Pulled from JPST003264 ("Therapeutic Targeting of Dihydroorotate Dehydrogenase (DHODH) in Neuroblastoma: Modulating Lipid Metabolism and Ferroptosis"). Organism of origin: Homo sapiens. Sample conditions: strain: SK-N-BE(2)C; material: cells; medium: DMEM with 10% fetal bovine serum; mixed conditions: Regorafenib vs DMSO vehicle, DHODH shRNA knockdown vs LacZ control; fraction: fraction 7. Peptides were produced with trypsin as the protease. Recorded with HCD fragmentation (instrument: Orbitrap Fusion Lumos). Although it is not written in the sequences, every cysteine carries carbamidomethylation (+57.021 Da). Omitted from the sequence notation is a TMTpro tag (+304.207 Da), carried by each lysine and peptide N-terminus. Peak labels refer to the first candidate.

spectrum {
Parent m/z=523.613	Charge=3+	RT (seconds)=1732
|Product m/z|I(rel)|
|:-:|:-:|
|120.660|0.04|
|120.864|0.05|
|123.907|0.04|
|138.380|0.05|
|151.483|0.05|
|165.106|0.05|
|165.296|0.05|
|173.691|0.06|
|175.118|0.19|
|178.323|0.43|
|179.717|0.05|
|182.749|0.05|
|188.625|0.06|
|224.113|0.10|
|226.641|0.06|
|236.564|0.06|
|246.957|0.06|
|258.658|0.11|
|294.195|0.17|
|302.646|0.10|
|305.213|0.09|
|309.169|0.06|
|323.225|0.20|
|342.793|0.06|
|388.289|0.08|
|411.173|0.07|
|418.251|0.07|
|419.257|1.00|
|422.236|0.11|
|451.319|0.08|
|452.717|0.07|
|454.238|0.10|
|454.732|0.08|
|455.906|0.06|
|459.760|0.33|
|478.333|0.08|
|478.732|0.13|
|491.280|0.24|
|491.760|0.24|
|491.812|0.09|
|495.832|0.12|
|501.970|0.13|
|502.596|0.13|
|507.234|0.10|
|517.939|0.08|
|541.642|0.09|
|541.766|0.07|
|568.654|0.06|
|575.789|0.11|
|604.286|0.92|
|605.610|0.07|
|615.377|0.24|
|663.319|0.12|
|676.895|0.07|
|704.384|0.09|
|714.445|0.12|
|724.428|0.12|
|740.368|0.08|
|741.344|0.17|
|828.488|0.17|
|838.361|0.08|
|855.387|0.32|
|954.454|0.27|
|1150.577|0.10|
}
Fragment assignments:
175.12,y1
507.23,y4
604.29,y5
302.65,y5++
741.34,y6
855.39,y7
954.45,y8
1150.58,y10
575.79,y10++
419.26,b1
615.38,b3
714.45,b4
828.49,b5
838.36,y7-NH3
517.94,precursor-NH3+++
305.21,intact tag
Likeliest peptide: NPVVNHPCATR
Confidence: confident
Other candidates: none
Modifications: only the fixed ones
Calculated monoisotopic mass: 1567.8214 Da
Backbone bonds with an ion: 7 of 10
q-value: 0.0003
Source protein: Isoform 2 of Protein diaphanous homolog 2 (DIAPH2, O60879-2)
Residues: 1079-1089
Taxon: Homo sapiens
Observed mass: 1567.817 Da
Residues the ladder does not order: P2-V3, C8-T10